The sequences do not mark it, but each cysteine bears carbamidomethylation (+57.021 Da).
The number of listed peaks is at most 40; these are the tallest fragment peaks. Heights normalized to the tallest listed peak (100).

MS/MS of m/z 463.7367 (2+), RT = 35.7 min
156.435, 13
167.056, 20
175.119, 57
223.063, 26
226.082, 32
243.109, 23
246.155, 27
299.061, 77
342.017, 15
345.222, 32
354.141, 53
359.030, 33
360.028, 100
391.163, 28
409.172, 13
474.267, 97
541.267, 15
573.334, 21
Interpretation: (pyro)-QNQVEVAR
Reliability: very high
Formula: C38H63N13O14
Calculated monoisotopic mass: 925.4617 Da
Matched intensity: 50%
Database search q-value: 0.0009
Source protein: Ankyrin-1 (ANK1, P16157)
Taxon: Homo sapiens
Measured neutral mass: 925.459 Da
Assignments:
  175.12 y1+
  226.08 b2+
  243.11 int(NQ)
  246.16 y2+
  345.22 y3+
  354.14 b3+
  474.27 y4+
  573.33 y5+

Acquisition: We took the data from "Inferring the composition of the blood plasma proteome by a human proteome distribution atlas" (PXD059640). Species sampled: Homo sapiens. Digested with trypsin. Peptides were fragmented with HCD and the spectra were recorded on Q Exactive.